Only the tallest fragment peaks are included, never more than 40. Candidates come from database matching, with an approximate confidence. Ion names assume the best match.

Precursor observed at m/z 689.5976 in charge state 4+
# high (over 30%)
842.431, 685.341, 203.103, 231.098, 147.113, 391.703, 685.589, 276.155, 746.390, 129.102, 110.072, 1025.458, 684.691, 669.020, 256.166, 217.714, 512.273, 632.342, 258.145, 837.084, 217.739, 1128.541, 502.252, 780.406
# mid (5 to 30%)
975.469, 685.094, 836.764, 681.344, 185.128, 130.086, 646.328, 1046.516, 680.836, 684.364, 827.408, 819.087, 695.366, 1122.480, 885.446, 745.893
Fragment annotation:
m/z 147.113: y1 +K
m/z 276.155: y2 +E
m/z 203.103: y3++ +E
m/z 502.252: y4 +P
m/z 695.366: y12++
m/z 745.893: y13++ +T
m/z 780.406: y21+++
m/z 842.431: y23+++ +AD
m/z 885.446: y24+++ +E
m/z 231.098: b2 +TE
m/z 1128.541: b11
m/z 827.408: b23+++
m/z 129.102: y1-H2O
m/z 130.086: y1-NH3
m/z 258.145: y2-H2O
m/z 685.094: precursor-H2O++++
m/z 685.341: precursor-NH3++++
m/z 110.072: imm(H)
m/z 685.589: precursor-NH3++++ M+1
Best candidate: TEADGRVVEGNHTVYRISAPTPEEK
Estimated confidence: 0.90
Other possibilities: none close
PTMs: none | Calculated mass: 2754.3573 Da | Explained intensity: 54% | Bond coverage: 10 of 24 | Order not shown by the fragments: A3-D4, G5-N11, V14-T21

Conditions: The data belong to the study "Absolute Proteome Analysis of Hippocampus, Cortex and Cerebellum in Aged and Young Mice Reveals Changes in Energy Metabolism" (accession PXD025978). The sample originates from Mus musculus. The sample: strain: C57BL/10J; extract: SDS lysate, MED FASP LysC and trypsin digest. The proteins had been digested by trypsin. Fragmentation was carried out by HCD, with Q Exactive HF as the instrument.